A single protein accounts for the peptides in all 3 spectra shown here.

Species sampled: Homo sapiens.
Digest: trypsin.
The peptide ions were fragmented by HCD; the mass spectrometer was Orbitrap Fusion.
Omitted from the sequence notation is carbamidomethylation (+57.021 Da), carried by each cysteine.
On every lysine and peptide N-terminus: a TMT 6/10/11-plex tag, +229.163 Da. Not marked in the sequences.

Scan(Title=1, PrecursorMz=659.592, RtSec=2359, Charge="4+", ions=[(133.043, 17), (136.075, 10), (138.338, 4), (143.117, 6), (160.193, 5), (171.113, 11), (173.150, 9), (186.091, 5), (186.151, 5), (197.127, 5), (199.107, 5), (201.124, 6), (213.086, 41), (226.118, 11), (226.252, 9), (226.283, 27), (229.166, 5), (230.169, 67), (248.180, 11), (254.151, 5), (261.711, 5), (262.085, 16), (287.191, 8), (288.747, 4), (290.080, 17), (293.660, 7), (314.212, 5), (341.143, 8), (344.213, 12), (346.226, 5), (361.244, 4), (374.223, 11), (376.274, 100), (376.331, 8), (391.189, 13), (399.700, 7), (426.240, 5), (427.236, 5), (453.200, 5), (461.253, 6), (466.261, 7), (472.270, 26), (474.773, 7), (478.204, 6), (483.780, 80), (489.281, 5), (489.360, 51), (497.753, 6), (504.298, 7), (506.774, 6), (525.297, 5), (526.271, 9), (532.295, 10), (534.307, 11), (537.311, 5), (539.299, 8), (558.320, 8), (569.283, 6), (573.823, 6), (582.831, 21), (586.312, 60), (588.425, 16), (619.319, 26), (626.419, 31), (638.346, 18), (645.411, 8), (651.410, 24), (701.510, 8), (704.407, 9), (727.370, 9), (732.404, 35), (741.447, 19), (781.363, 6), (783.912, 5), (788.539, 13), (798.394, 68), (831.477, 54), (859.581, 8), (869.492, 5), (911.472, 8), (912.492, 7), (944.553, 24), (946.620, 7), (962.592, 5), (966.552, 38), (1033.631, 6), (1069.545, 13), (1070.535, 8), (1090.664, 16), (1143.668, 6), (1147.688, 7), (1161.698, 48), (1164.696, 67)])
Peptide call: NQNPDLTGLCEPTPQDHIK
Confidence: very strong, 99%
Close rivals: -
What each peak is:
ion	m/z
y1	376.274
y2	489.360
y3	626.419
y4	741.447
y5	869.492
y6	966.552
y6++	483.780
y7++	534.307
y8++	582.831
y10++	727.370
y11++	783.912
b1	344.213
b2	472.270
b3	586.312
b5	798.394
b6	911.472
b8	1069.545
y6-H2O++	474.773
y7-H2O++	525.297
y8-H2O++	573.823
y9-H2O++	638.346
b3-NH3	569.283
b5-NH3	781.363
a3	558.320
internal-GL-CO	143.117
internal-GL	171.113
internal-PT	199.107
internal-PD	213.086
internal-PQ	226.118
internal-CE-CO	262.085
internal-CE	290.080
internal-PQD	341.143
internal-PQDH	478.204
imm. C(cam)	133.043
whole tag	230.169

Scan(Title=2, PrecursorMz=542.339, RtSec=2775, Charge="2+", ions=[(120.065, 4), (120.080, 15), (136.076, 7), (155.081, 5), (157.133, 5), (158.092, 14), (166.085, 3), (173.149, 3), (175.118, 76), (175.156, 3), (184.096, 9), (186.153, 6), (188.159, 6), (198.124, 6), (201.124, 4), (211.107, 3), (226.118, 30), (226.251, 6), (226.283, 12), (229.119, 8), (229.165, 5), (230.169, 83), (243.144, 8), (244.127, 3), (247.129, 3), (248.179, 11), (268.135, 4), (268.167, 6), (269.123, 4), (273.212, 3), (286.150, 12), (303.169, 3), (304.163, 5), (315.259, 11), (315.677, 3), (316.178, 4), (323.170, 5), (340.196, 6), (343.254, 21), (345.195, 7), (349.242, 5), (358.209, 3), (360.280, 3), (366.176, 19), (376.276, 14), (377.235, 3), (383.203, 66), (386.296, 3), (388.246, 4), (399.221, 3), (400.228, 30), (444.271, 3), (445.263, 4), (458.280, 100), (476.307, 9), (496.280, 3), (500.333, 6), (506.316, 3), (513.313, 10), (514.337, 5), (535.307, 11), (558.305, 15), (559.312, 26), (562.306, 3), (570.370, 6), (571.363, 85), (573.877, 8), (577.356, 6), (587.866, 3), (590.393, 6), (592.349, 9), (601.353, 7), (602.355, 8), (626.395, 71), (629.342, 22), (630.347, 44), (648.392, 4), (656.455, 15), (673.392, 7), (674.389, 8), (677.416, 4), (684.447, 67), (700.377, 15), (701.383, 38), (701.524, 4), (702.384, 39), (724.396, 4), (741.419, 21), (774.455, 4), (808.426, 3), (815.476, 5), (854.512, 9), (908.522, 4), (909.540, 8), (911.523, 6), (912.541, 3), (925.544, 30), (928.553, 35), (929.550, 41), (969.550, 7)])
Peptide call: LDLLPQR
Confidence: strong, 90%
Close rivals: -
What each peak is:
ion	m/z
y1	175.118
y3	400.228
y4	513.313
y5	626.395
y6	741.419
b1	343.254
b2	458.280
b3	571.363
b4	684.447
y1-NH3	158.092
y2-NH3	286.150
y3-NH3	383.203
y6-NH3	724.396
a1	315.259
a4	656.455
internal-PQ-CO	198.124
internal-DL-CO	201.124
internal-PQ	226.118
internal-DL	229.119
whole tag	230.169

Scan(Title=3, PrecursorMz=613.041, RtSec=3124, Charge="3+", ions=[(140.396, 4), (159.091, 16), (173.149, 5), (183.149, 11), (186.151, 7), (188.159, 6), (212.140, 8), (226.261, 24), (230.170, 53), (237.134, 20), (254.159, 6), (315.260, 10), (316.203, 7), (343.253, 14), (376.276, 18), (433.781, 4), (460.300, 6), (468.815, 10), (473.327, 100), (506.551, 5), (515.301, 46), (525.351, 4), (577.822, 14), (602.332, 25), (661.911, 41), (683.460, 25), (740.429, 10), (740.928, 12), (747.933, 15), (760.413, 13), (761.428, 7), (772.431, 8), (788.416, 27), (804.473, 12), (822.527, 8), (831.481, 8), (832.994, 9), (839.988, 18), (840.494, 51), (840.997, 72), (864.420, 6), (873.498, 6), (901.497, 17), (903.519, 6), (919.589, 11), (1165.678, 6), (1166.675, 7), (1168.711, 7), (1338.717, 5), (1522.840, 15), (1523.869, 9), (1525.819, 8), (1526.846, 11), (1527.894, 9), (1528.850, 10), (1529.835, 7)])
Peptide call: LGDSWLPRPIPK
Confidence: very strong, 99%
Close rivals: -
What each peak is:
ion	m/z
y1	376.276
y2	473.327
y4	683.460
y6++	468.815
y7++	525.351
y9++	661.911
y11++	747.933
b1	343.253
b3	515.301
b4	602.332
b5	788.416
b6	901.497
b8++	577.822
y5-NH3	822.527
y6-NH3	919.589
y6-NH3++	460.300
a1	315.260
a5	760.413
a6	873.498
internal-PR	254.159
imm. W	159.091
whole tag	230.170

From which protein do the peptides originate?
E3 ubiquitin-protein ligase CBL (CBL, P22681).

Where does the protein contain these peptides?
NQNPDLTGLCEPTPQDHIK (344-362), LDLLPQR (500-506), LGDSWLPRPIPK (586-597).

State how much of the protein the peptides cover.
Of 906 residues, they cover 38 (4%).